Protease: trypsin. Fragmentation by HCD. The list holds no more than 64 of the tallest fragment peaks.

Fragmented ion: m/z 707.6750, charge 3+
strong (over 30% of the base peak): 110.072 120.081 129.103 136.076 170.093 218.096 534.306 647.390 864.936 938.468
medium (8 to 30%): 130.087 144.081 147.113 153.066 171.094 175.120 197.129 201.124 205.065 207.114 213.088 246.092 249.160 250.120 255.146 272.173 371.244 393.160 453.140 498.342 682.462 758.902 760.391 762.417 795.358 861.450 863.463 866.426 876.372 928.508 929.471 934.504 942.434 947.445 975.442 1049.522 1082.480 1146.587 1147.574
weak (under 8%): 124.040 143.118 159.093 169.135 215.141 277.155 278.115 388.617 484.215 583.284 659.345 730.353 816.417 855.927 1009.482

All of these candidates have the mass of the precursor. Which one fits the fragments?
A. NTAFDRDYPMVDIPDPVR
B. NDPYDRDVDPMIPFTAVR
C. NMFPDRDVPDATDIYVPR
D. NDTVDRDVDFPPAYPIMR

Answer: C
Matched b and y ions by option: 2 for A, 5 for B, 17 for C and 1 for D.

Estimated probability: 0.99
Peak annotations: 136.076 -> imm. Y; 120.081 -> imm. F; 864.936 -> y15++; 647.390 -> y5; 218.096 -> a2; 938.468 -> y16++; 534.306 -> y4; 175.120 -> y1; 246.092 -> b2; 762.417 -> y6; 934.504 -> y8; 393.160 -> b3; 272.173 -> y2; 249.160 -> internal IY-CO; 876.372 -> b7; 1146.587 -> y10; 255.146 -> y2-NH3; 863.463 -> y7; 975.442 -> b8; 213.088 -> internal PD; 1049.522 -> y9; 758.902 -> y13++; 947.445 -> a8; 371.244 -> y3; 929.471 -> y16-H2O++; 197.129 -> internal VP; 484.215 -> internal PDRD; 855.927 -> y15-H2O++; 583.284 -> internal PDRDV; 277.155 -> internal IY; 169.135 -> internal VP-CO